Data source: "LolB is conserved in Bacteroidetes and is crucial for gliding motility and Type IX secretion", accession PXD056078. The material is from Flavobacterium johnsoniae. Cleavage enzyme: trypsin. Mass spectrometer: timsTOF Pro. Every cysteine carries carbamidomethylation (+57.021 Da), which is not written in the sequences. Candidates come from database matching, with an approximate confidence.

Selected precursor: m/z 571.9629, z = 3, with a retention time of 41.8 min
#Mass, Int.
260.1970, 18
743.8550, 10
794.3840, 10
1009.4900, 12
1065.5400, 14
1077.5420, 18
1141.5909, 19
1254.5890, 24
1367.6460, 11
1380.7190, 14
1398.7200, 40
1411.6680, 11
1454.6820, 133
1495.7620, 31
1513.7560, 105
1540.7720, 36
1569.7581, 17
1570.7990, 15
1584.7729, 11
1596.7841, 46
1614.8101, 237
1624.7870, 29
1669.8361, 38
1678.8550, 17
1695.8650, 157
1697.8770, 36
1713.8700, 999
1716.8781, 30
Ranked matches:
1. VTDKEVQINIFEIK, carrying a calcium ion in place of two protons (+37.947 Da) at an undetermined site, 0.40
Annotation: 1713.8700 = precursor; 1614.8101 = y13; 1454.6820 = b12; 1513.7560 = y12; 1596.7841 = y13-H2O; 1398.7200 = y11; 1141.5909 = y9; 260.1970 = y2; 1380.7190 = y11-H2O